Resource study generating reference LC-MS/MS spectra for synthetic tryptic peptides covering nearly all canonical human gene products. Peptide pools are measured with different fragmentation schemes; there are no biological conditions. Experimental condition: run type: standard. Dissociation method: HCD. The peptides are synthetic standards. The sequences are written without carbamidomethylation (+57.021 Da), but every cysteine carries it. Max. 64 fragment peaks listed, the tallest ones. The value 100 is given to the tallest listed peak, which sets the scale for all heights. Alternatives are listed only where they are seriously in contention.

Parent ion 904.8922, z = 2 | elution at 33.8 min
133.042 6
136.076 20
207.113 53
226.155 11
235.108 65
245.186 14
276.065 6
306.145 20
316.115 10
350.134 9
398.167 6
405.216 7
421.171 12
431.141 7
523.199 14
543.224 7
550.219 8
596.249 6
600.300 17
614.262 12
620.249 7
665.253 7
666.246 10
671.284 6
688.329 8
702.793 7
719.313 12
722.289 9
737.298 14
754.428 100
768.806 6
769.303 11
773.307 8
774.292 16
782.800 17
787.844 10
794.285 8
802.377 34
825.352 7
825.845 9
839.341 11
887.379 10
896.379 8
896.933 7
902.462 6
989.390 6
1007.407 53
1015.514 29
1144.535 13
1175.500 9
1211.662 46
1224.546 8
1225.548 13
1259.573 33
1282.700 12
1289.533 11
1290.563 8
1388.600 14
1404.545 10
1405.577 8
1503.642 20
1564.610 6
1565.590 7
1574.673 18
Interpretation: AYADEDEGRPANDCLL
Reliability: 99%
Modifications: only the fixed ones
Formula: C74H113N21O30S
Theoretical neutral mass: 1807.7683 Da
Precursor error: +0.9 ppm
Backbone bonds with an ion: 12 of 15
Residues whose order the peaks leave open: A1-Y2, G8-R9, P10-A11
Ions assigned: 133.042 is C(cam) immonium | 136.076 is Y immonium | 207.113 is a2 | 235.108 is b2 | 245.186 is y2 | 276.065 is int DC | 306.145 is b3 | 316.115 is int ADE | 350.134 is int YAD | 398.167 is int PAND | 405.216 is y3 | 421.171 is b4 | 431.141 is int ADED | 550.219 is b5 | 665.253 is b6 | 671.284 is int PANDCL | 702.793 is b13(2+) | 774.292 is b14-NH3(2+) | 782.800 is b14(2+) | 787.844 is y14(2+) | 794.285 is b7 | 802.377 is y7 | 839.341 is b15(2+) | 896.379 is prec-NH3(2+) | 989.390 is b9-H2O | 1007.407 is b9 | 1015.514 is y9 | 1144.535 is y10 | 1175.500 is b11 | 1259.573 is y11 | 1289.533 is b12 | 1388.600 is y12 | 1404.545 is b13 | 1503.642 is y13 | 1564.610 is b14 | 1574.673 is y14